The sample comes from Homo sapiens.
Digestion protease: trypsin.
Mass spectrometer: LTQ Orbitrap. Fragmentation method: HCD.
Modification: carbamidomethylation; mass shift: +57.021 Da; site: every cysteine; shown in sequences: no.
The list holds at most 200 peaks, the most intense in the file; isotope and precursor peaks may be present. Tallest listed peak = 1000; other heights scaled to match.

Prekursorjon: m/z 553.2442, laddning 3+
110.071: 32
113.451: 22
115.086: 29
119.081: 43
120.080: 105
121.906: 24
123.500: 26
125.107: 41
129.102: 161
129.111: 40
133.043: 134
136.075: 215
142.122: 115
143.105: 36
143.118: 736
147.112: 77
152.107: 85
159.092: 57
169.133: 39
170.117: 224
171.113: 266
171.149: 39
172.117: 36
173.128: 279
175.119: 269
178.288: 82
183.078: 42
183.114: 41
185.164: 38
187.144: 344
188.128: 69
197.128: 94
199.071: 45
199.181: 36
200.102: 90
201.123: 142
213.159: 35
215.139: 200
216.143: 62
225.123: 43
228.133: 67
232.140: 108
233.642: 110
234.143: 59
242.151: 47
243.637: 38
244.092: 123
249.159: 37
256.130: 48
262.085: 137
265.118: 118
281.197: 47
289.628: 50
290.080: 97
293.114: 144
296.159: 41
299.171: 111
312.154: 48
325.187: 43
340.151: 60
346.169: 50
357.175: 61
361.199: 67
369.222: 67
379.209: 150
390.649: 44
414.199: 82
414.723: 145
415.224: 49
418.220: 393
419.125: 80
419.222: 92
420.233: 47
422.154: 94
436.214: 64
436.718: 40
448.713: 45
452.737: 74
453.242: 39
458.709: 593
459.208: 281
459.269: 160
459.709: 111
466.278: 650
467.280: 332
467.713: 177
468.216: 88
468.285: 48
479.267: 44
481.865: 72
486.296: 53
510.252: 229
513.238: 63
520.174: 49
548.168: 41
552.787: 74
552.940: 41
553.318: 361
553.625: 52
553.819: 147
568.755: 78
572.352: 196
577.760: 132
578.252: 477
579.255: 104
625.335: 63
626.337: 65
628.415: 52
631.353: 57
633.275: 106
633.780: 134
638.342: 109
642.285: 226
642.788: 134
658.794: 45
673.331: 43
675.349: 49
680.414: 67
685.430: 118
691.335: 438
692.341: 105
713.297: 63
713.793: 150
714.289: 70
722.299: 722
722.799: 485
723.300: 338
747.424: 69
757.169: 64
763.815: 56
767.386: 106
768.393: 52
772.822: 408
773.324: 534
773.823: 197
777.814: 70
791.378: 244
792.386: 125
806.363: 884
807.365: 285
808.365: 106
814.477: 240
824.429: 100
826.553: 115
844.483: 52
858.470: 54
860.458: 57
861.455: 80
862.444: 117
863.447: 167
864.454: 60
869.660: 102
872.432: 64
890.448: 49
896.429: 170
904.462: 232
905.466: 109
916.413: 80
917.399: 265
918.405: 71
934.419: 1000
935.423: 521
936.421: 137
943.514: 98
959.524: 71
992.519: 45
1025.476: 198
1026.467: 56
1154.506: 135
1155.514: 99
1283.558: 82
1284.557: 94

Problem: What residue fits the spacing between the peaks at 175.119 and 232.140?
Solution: The gap amounts to 57.021; the matching residue is glycine (G) at residue mass 57.021.

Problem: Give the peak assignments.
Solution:
722.299 → y11++
773.324 → y12++ 13C
722.799 → y11++ 13C
772.822 → y12++
187.144 → a2+
723.300 → y11++ 13C2
175.119 → y1+
510.252 → y4+
642.285 → y10++
215.139 → b2+
1025.476 → y8+
773.823 → y12++ 13C2
896.429 → y7+
379.209 → y3+
713.793 → b11++
1154.506 → y9+
133.043 → immonium C(cam)
642.788 → y10++ 13C
633.780 → y10-H2O++ 13C
577.760 → y9++
638.342 → y5+
232.140 → y2+
633.275 → y10-H2O++
767.386 → y6+
120.080 → immonium F
1155.514 → y9+ 13C
1284.557 → y10+ 13C
197.128 → b2-H2O+
1283.558 → y10+
419.125 → CEE internal
568.755 → y9-H2O++
481.865 → y11+++
714.289 → b11++ 13C
513.238 → y8++
713.297 → y11-H2O++
216.143 → b2+ 13C
763.815 → y12-H2O++
768.393 → y6+ 13C
520.174 → TCEE internal
448.713 → y7++
548.168 → CEEE internal

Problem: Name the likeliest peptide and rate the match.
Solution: LTCEEEEEKMFGR
Reliability: 0.99
Further peaks fit a co-eluting peptide: AVQDLCGWR [z=2] - b2+ 171.113, b3+ 299.171, y2+ 361.199, b4+ 414.199, y3+ 418.220, y4+ 578.252, y5+ 691.335, y6+ 806.363, y7+ 934.419